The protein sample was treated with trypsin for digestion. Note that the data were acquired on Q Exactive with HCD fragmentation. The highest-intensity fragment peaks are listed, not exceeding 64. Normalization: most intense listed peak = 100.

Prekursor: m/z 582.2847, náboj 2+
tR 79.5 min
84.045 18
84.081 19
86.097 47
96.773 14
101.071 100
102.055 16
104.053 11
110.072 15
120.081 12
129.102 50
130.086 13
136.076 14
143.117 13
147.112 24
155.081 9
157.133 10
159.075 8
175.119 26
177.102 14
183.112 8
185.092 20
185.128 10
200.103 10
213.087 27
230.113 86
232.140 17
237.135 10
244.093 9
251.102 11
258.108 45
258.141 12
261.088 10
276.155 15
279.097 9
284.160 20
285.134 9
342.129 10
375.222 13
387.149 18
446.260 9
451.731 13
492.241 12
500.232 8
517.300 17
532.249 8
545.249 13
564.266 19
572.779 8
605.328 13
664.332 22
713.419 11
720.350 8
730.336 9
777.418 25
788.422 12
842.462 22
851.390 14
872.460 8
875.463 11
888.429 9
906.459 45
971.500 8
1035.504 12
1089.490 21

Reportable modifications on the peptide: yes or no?
Yes (carbamidomethylation on the N-terminus and oxidation on M5).

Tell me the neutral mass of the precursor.
It comes to 1162.555 Da, via (m/z − 1.00728) × 2.

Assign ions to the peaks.
147.11 y1 +K, 276.16 y2 +E, 375.22 y3 +V, 446.26 y4 +A, 517.30 y5 +A, 664.33 y6 +M[Oxidation], 777.42 y7 +L, 906.46 y8 +E, 1035.50 y9 +E, 258.11 b2 +[Carbamidomethyl]-AE, 387.15 b3 +E, 500.23 b4 +L, 129.10 y1-H2O, 130.09 y1-NH3, 258.14 y2-H2O, 713.42 y7-CH4SO, 842.46 y8-CH4SO, 971.50 y9-CH4SO, 101.07 a1, 230.11 a2, 84.05 imm E-H2O, 84.08 imm K-NH3, 86.10 imm L/I, 102.06 imm E, 104.05 imm M

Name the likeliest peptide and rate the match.
1. [Carbamidomethyl]-AEELM[Oxidation]AAVEK [0.85]

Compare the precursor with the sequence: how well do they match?
Using the theoretical m/z of 582.2843, one obtains an error of +0.7 ppm.

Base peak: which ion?
Ion: a1. m/z: 101.071. Corresponds to the first residue (A), charge 1+, minus CO.